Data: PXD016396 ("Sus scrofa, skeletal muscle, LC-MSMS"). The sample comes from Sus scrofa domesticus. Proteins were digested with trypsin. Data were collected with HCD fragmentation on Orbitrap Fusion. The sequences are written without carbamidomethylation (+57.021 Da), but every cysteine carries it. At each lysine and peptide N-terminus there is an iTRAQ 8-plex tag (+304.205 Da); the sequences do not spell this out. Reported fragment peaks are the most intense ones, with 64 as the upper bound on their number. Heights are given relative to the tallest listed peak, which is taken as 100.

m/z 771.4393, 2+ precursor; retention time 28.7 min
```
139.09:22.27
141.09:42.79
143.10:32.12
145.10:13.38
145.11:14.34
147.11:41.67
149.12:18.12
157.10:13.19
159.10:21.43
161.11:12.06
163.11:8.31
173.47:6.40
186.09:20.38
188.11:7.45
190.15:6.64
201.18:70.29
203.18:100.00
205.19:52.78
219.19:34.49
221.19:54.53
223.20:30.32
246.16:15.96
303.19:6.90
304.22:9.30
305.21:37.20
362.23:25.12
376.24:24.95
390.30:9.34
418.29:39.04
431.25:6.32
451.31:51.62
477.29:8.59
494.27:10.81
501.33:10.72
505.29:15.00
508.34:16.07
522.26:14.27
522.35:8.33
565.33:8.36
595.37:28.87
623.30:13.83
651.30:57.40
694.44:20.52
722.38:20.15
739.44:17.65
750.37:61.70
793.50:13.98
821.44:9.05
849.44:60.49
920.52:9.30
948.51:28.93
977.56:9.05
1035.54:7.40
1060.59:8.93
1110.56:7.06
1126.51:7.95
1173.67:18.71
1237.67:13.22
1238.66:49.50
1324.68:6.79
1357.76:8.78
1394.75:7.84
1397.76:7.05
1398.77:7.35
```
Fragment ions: 451.31 (y1 +K); 522.35 (y2 +A); 694.44 (y4 +AT); 920.52 (y6 +PE); 977.56 (y7 +G); 418.29 (b1 +L); 565.33 (b2 +M(ox)); 1060.59 (y8-CH4SO); 501.33 (b2-CH4SO); 390.30 (a1); 739.44 (parent-CH4SO++)
Best candidate: LM(ox)GPEATAK
Confidence: strong, 90%
Calculated mass: 1540.8744 Da; Intensity explained: 13%; Precursor neutral mass: 1540.864 Da; Order not fixed by the main ion series: P4-E5, A6-T7
Further peaks fit a co-eluting peptide: GCEVVVSGK (2+, m/z 771.94): 508.34 (y2); 522.26 (b2); 595.37 (y3); 651.30 (b3); 750.37 (b4); 793.50 (y5); 849.44 (b5); 948.51 (b6); 1035.54 (b7)